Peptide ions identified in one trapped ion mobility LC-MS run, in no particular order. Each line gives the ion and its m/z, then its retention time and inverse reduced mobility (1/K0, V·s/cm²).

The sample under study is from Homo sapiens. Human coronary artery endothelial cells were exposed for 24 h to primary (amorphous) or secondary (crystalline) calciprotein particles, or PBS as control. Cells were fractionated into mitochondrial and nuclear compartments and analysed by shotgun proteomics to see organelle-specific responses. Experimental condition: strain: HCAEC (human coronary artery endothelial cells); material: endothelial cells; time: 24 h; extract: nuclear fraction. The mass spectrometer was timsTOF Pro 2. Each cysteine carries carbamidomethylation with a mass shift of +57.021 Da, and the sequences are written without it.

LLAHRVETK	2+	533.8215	7.3	0.875
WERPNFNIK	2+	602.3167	21.6	0.921
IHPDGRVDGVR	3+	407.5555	8.3	0.773
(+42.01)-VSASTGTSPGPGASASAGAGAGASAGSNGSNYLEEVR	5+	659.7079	34.8	0.882
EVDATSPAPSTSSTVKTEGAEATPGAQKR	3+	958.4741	13.3	1.096
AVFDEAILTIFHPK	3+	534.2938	48.8	0.836
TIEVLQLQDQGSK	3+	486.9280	24.4	0.802
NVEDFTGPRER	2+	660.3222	11.7	0.929
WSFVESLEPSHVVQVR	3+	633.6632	40.6	0.867
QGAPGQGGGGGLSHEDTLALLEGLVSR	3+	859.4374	47.1	0.977
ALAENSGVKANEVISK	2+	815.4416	14.2	1.046
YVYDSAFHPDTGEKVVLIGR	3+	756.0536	32.4	0.934
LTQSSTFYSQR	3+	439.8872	7.5	0.759
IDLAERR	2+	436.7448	24.7	0.788
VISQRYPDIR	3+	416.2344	13.6	0.733
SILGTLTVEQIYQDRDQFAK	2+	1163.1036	42.7	1.349
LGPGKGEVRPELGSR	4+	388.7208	11.8	0.755
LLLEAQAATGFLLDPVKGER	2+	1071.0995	46.3	1.283
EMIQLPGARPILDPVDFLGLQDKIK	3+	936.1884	50.9	1.072
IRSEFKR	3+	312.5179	7.0	0.663
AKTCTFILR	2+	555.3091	15.4	0.893
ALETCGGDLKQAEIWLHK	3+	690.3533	30.2	0.962
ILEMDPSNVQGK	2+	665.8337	21.4	0.938
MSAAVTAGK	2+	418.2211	16.5	0.768
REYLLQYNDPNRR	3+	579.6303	14.2	0.852
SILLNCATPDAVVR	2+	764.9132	32.7	1.017
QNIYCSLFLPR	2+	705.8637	40.0	0.993
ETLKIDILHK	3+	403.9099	22.0	0.718
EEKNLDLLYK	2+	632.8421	20.1	0.937
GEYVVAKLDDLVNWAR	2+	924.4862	45.2	1.173
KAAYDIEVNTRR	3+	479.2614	11.0	0.791
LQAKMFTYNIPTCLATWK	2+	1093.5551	44.0	1.274
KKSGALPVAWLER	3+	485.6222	24.9	0.741
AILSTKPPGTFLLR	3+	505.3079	34.4	0.778
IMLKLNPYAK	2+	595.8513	24.4	0.939
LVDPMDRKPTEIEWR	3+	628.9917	26.7	0.848
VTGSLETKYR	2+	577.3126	9.2	0.932
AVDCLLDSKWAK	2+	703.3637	25.4	1.037
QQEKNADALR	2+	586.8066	13.6	0.905
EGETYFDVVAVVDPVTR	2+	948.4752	48.2	1.121
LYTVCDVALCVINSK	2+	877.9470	44.8	1.093
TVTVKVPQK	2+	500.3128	10.0	0.876
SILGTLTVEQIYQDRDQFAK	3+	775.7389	42.7	0.974
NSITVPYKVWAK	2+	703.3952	26.8	1.028
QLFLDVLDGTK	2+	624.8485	43.9	0.952
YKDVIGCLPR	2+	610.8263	20.0	0.933
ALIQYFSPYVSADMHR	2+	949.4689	40.2	1.149
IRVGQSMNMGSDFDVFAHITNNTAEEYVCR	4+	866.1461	44.1	1.026
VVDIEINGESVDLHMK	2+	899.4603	34.7	1.119
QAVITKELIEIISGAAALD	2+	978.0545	53.4	1.158
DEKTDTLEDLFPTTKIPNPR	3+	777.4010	39.1	0.927
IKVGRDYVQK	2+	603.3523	8.7	0.920
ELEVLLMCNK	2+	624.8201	35.0	0.925
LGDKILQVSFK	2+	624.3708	28.8	0.957
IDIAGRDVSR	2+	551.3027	13.7	0.901
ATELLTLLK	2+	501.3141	43.2	0.841
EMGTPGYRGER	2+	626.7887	8.6	0.912
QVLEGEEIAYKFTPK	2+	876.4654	30.7	1.126
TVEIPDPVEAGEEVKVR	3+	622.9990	32.6	0.929
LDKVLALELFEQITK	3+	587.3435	50.5	0.811
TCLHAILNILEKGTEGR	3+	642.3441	38.8	0.904
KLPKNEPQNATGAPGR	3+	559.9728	7.8	0.854
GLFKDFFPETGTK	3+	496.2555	36.0	0.758